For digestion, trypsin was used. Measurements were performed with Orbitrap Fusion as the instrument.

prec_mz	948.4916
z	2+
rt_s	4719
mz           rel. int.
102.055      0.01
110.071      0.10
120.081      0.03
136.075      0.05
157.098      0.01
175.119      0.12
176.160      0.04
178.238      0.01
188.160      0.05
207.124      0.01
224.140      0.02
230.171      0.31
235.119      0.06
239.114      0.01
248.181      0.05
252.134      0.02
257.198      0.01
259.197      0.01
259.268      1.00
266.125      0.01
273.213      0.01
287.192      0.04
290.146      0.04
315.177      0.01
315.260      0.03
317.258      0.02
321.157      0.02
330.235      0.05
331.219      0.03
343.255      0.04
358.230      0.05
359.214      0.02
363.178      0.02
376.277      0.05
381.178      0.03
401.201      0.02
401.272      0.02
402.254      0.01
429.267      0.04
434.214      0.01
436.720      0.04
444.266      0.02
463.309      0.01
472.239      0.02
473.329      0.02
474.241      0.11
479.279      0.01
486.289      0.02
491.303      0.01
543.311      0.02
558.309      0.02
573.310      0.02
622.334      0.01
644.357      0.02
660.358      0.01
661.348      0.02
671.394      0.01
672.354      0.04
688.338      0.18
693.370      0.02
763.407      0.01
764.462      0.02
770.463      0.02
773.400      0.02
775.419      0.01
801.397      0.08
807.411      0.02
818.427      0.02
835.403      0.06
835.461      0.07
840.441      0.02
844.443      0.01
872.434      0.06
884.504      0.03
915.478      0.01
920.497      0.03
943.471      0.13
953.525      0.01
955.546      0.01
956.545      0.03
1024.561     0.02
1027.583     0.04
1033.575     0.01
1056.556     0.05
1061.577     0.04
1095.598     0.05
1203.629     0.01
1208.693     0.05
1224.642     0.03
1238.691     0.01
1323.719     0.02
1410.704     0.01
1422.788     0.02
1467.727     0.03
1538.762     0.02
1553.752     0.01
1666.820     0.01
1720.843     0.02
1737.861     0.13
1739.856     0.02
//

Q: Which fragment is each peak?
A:
175.119 → y1
622.334 → y5
693.370 → y6
840.441 → y7
953.525 → y8
1024.561 → y9
1095.598 → y10
1224.642 → y11
1410.704 → y13
1467.727 → y14
1538.762 → y15
287.192 → b1
358.230 → b2
429.267 → b3
486.289 → b4
543.311 → b5
672.354 → b6
801.397 → b7
872.434 → b8
943.471 → b9
1056.556 → b10
1203.629 → b11
321.157 → y2-NH3
259.197 → a1
330.235 → a2
401.272 → a3
644.357 → a6
773.400 → a7
844.443 → a8
915.478 → a9
102.055 → Imm-E
120.081 → Imm-F
136.075 → Imm-Y
230.171 → intact tag

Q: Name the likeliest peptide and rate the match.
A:
  [+229.1629]-GAAGGEEAALFAGNLYR (prob. 99%)

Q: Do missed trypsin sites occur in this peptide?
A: No.

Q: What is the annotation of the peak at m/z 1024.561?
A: m/z 1024.561 is identified as y9, representing the last 9 residues (ALFAGNLYR), charge 1+.

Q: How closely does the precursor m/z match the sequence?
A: Error -2.8 ppm vs. calculated m/z 948.4943.

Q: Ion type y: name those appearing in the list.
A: y1, y5, y6, y7, y8, y9, y10, y11, y13, y14 and y15.